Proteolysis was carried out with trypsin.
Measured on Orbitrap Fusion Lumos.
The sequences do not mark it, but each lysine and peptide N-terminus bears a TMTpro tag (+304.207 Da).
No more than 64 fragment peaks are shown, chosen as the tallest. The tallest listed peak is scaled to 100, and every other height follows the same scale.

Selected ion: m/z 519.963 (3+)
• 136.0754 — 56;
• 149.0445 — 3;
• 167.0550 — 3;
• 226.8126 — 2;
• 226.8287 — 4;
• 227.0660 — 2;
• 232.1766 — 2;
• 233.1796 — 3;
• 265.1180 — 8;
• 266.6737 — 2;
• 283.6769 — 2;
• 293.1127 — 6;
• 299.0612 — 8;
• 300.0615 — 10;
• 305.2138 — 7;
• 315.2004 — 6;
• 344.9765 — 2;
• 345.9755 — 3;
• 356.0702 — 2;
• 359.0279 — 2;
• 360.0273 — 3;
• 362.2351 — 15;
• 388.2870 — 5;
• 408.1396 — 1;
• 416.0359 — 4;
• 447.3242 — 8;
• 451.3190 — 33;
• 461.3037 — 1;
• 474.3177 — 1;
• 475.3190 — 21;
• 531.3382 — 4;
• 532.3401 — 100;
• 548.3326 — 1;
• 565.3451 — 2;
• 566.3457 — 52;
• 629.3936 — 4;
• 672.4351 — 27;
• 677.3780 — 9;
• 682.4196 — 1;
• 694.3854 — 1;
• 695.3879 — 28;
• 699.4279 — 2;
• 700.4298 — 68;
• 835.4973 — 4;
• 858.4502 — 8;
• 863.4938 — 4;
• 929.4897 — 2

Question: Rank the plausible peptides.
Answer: GIGPAYEDK, firm, 99%

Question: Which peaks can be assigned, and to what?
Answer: 136.0754: imm. Y, 265.1180: internal YE-CO, 283.6769: y2++, 293.1127: internal YE, 305.2138: intact tag, 362.2351: b1+, 408.1396: internal YED, 447.3242: a2+, 451.3190: y1+, 475.3190: b2+, 532.3401: b3+, 548.3326: y2-H2O+, 566.3457: y2+, 629.3936: b4+, 672.4351: a5+, 677.3780: y3-H2O+, 682.4196: b5-H2O+, 695.3879: y3+, 700.4298: b5+, 835.4973: a6+, 858.4502: y4+, 863.4938: b6+, 929.4897: y5+

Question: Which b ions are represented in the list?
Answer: b1, b2, b3, b4, b5 and b6.

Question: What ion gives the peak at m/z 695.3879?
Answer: m/z 695.3879 is identified as y3+, representing the last 3 residues (EDK), charge 1+.